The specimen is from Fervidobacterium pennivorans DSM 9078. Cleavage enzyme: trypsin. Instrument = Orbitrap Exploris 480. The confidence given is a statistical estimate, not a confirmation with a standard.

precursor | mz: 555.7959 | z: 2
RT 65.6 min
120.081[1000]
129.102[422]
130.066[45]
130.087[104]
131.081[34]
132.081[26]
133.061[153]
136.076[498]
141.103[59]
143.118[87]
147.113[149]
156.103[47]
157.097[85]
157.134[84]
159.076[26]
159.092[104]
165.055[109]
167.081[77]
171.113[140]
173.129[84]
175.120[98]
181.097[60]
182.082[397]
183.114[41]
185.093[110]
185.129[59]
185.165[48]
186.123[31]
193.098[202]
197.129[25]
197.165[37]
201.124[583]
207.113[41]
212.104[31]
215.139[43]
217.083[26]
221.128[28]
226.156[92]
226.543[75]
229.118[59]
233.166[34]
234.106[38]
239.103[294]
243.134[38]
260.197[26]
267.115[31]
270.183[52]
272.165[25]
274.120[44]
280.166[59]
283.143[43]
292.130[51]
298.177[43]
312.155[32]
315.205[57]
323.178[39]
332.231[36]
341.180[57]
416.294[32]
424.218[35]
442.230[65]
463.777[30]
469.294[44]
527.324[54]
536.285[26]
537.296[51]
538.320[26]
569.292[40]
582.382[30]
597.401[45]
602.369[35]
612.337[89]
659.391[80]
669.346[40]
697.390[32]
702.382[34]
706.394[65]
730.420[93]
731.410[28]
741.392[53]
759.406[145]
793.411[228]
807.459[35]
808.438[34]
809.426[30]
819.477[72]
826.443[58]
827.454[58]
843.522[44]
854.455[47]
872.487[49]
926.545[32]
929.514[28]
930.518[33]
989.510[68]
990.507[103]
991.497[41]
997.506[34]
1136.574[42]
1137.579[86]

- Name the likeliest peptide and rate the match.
  LGFPKDTIGY (firm)

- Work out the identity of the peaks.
  120.081  imm F
136.076  imm Y
143.118  a2
171.113  b2
182.082  y1
239.103  y2
341.180  int(PKD)
442.230  int(PKDT)
612.337  int(PKDTIG)
731.410  a7
741.392  b7-H2O
759.406  b7
793.411  y7
872.487  b8
929.514  b9
997.506  y9
Probably co-isolated: DIPSLFYEDIHGKK/3 at m/z 554.62, with y1 147.113, b2 229.118, y3 332.231, y7 826.443, y8 989.510, y9 1136.574